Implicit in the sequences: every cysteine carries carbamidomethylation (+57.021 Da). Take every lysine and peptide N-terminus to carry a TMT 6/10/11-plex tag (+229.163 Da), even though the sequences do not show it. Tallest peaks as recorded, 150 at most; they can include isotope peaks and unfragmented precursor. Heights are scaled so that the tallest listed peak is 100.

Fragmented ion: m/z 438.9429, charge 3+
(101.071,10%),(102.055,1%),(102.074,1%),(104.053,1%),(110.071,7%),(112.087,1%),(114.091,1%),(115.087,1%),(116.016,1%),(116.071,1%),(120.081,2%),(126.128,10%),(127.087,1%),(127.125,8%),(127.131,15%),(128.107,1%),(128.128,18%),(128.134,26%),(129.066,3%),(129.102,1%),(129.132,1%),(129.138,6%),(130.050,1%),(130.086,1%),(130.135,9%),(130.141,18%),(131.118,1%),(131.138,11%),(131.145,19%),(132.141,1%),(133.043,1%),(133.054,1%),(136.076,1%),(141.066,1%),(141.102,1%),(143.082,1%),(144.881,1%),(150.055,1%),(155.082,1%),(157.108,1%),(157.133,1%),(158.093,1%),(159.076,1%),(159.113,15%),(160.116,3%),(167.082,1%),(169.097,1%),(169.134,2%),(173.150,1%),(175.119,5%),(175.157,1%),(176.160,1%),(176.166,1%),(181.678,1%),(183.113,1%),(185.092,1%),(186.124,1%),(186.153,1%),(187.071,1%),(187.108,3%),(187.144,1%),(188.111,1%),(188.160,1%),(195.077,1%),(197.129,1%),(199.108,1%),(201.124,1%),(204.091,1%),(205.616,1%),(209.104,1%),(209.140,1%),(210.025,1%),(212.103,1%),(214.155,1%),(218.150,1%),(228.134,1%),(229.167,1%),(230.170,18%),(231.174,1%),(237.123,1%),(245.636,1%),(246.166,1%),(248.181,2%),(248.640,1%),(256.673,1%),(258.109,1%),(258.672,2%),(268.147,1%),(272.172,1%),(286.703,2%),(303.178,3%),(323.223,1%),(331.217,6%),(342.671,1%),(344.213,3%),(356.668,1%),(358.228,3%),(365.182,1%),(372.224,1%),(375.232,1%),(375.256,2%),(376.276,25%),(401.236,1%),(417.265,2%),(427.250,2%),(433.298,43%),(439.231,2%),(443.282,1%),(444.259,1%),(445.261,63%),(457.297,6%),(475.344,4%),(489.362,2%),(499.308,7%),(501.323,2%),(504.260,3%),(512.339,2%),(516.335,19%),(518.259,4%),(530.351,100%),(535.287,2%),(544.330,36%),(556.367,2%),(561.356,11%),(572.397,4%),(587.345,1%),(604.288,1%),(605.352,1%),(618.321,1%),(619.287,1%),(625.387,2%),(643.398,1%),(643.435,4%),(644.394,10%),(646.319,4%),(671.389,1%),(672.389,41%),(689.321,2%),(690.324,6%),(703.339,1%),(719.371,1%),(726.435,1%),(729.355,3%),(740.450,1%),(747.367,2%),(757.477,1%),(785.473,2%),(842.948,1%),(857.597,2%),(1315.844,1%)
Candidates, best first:
* TNVQLPGK | 99%
Formula: C53[13C]8H105N13[15N]2O16 | Error: -0.3 ppm | Protein: Retinol dehydrogenase 12 (RDH12, Q96NR8) | Observed mass: 1313.807 Da
Assignments:
530.35  y3
445.26  b2
433.30  y2
672.39  b4
544.33  b3
128.13  reporter ion
376.28  y1
131.15  reporter ion
516.34  a3
128.13  reporter ion
230.17  tag ion
130.14  reporter ion
127.13  reporter ion
131.14  reporter ion
101.07  imm Q
644.39  a4
126.13  reporter ion
130.14  reporter ion
127.13  reporter ion
129.14  reporter ion
331.22  b1
643.44  y4
427.25  b2-H2O
417.27  a2
512.34  y3-H2O
785.47  b5
757.48  a5
231.17  tag ion M+1
127.09  int PG-CO
228.13  int VQ
155.08  int PG
129.13  reporter ion
102.07  imm Q M+1
132.14  reporter ion M+1

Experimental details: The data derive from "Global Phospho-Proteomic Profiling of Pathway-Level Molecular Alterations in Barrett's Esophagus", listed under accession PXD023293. Organism of origin: Homo sapiens. Recorded for this sample: material: esophageal biopsy; multiplexed: Barrett's esophagus, paired adjacent normal and non-Barrett's control biopsies. Proteins were cut into peptides with trypsin. The instrument was Q Exactive HF-X. Multiply charged fragments may be listed at their singly charged m/z, since the data were charge-deconvoluted.